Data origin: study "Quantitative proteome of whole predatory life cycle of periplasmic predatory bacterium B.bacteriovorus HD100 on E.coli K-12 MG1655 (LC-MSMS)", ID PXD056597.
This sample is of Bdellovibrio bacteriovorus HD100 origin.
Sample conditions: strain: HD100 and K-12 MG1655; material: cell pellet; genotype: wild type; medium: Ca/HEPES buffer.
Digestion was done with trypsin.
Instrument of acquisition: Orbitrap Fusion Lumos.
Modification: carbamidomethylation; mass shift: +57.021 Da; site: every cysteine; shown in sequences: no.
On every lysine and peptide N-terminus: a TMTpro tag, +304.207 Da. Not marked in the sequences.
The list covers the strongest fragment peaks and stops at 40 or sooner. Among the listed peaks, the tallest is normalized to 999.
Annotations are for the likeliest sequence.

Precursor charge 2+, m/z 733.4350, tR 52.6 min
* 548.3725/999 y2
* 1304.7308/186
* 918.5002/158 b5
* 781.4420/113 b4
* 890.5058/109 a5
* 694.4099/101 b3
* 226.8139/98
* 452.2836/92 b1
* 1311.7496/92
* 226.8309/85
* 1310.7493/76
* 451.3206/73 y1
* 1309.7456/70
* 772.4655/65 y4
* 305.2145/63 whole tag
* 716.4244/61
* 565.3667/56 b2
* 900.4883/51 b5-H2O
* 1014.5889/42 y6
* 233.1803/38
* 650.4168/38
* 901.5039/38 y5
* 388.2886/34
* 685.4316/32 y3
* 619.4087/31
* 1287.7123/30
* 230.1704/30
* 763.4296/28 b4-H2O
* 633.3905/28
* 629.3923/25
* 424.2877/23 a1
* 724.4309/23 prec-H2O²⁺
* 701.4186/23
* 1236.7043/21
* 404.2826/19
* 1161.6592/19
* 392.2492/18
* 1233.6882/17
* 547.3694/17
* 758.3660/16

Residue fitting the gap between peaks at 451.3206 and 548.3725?
Subtraction gives 97.0519, which matches the residue mass of proline (P) (97.0528).

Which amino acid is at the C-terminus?
Residue: lysine (K).

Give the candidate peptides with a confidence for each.
FLESHPK
Certainty: secure, 99%

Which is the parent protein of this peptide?
Cystathionine gamma-lyase (metB, Q6MGX4), residues 269 to 275.

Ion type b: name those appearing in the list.
b1, b2, b3, b4 and b5.

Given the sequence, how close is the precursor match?
From the calculated m/z, 733.4366, an error of -2.1 ppm follows.

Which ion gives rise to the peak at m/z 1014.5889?
Assignment for m/z 1014.5889: y6, i.e. the last 6 residues (LESHPK), charge 1+.